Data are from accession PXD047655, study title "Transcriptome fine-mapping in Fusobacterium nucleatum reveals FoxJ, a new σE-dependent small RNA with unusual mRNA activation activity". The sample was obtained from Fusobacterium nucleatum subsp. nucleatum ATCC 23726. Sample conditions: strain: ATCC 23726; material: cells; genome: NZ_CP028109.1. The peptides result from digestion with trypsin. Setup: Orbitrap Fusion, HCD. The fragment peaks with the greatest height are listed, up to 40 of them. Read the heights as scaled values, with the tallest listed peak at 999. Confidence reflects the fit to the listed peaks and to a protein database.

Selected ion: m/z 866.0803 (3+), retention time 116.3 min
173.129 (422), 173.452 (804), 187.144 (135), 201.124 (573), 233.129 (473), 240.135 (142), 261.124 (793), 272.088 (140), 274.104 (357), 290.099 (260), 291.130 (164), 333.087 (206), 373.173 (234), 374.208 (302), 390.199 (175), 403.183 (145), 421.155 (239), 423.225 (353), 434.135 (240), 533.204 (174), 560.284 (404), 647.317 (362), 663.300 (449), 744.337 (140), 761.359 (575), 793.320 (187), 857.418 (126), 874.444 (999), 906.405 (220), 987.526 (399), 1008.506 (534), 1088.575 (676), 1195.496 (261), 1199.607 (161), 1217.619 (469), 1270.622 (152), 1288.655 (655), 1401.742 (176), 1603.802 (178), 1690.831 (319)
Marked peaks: {"423.225": "y3 +FEK", "560.284": "y4 +H", "647.317": "y5 +S", "761.359": "y6 +N", "874.444": "y7 +L", "987.526": "y8 +I", "1088.575": "y9 +T", "1217.619": "y10 +E", "1288.655": "y11 +A", "1401.742": "y12 +I", "1603.802": "y14 +SD", "1690.831": "y15 +S", "201.124": "b2 +VT", "373.173": "b4 +GD", "533.204": "b5 +C(+57.02)", "793.320": "b7 +PY", "906.405": "b8 +L", "1195.496": "b11 +SSD", "744.337": "y6-NH3", "857.418": "y7-NH3", "1199.607": "y10-H2O", "240.135": "b3-H2O", "173.129": "a2", "233.129": "PY-CO internal", "261.124": "PY internal", "272.088": "SSD-H2O internal", "274.104": "TGD internal", "290.099": "SSD internal", "333.087": "GDC(+57.02) internal", "374.208": "PYL internal", "403.183": "LSSD internal", "421.155": "C(+57.02)PY internal", "434.135": "TGDC(+57.02) internal", "663.300": "PYLSSD internal"}
Assignment: VTGDC(+57.02)PYLSSDIAETILNSHFEK (0.99)
Mods: carbamidomethylation on C5 | Elemental formula: C113H174N28O40S | Theoretical neutral mass: 2595.2163 Da | Mass error: +1.1 ppm | Bonds covered: 16 of 22 | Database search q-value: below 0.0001 | Protein: Cytidylyltransferase (spsF, D5RFG0) | Location: 434-456 | Protein's organism: Fusobacterium nucleatum | Order not shown by the fragments: V1-T2, G3-D4, P6-Y7, S10-D11, F21-K23